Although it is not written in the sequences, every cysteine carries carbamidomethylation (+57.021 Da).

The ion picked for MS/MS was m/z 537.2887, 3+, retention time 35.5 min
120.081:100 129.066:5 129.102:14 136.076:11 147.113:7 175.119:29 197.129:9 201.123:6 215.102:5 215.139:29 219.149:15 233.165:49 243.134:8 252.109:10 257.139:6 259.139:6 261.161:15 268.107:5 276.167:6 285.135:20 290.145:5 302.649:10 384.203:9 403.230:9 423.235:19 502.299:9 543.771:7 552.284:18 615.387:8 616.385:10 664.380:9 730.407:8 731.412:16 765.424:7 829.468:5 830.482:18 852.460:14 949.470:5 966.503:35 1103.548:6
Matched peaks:
m/z 175.119: y1
m/z 276.167: y2
m/z 423.235: y3
m/z 664.380: y5
m/z 765.424: y6
m/z 852.460: y7
m/z 966.503: y8
m/z 552.284: y9++
m/z 261.161: b2
m/z 259.139: y2-NH3
m/z 949.470: y8-NH3
m/z 543.771: y9-NH3++
m/z 233.165: a2
m/z 252.109: HN internal
m/z 257.139: FH-CO internal
m/z 285.135: FH internal
m/z 384.203: VFH internal
m/z 120.081: immonium F
Likeliest peptide: LFVFHNSTQLFTR - 0.99
Elemental formula: C76H112N20O19 | Monoisotopic mass: 1608.8413 Da | Mass error: +1.9 ppm | Intensity explained: 63% | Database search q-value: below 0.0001 | Protein match: Carbonic anhydrase (EmuJ_000535400, A0A068Y7B2) | Position in protein: 54-66 | Taxon: Echinococcus multilocularis | Neutral mass: 1608.844 Da | Residues whose order the peaks leave open: L1-F2, V3-F4, Q9-L10
Likely interfering peptide: EIVDLVLDR, 2+, precursor 536.31. Ions: b2 243.134, y2 290.145, y3 403.230, y4 502.299, y5 615.387, y6 730.407

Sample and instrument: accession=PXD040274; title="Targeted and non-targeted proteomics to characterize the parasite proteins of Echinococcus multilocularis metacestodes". Sample: Echinococcus multilocularis. Recorded for this sample: material: metacestode vesicle tissue; method: nanoLC C18, Q Exactive, data-dependent label-free. Proteolysis: trypsin. Which fragmentation method? HCD.